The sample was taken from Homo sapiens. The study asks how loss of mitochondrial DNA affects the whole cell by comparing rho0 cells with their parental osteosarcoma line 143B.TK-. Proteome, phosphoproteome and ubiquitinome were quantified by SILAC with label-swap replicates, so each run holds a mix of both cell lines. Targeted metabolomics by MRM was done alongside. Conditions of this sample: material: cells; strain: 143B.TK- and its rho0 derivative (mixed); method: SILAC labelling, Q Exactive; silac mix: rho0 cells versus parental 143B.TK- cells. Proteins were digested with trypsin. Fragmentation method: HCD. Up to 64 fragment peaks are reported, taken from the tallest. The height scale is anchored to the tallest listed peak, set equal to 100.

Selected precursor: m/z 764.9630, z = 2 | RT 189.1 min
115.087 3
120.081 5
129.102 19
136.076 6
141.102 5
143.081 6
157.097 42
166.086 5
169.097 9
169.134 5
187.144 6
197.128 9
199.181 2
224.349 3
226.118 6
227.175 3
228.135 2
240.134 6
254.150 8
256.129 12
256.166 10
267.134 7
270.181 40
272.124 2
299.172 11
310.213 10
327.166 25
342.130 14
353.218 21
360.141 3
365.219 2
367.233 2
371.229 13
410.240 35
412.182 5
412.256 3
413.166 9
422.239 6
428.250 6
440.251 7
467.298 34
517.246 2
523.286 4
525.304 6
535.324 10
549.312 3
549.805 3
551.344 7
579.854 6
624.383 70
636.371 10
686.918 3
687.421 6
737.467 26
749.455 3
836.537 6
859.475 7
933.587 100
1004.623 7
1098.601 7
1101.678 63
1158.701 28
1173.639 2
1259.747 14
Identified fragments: 624.383 y6, 737.467 y7 +L, 836.537 y8 +V, 933.587 y9 +P, 467.298 y9(2+), 1004.623 y10 +A, 1101.678 y11 +P, 551.344 y11(2+), 1158.701 y12 +G, 579.854 y12(2+), 1259.747 y13 +T, 686.918 y14(2+) +I, 157.097 b1 +[Carbamyl]-I, 270.181 b2 +I, 371.229 b3 +T, 428.250 b4 +G, 525.304 b5 +P, 353.218 b3-H2O, 410.240 b4-H2O, 129.102 a1, 115.087 AA-CO internal, 141.102 PA-CO internal, 143.081 AA internal, 169.097 PA internal, 169.134 PV-CO internal, 197.128 PV internal, 226.118 GPA internal, 240.134 PAA internal, 256.129 TGP internal, 256.166 AAL internal, 310.213 PVL internal, 327.166 TGPA internal, 365.219 PAPV internal
First choice: [Carbamyl]-IITGPAPVLPPAALR (prob. 99%)
Modified residues: carbamylation on the N-terminus; Formula: C71H121N19O18; Calculated mass: 1527.9137 Da; Species: Homo sapiens; Precursor neutral mass: 1527.911 Da; Residues the ladder does not order: P10-R15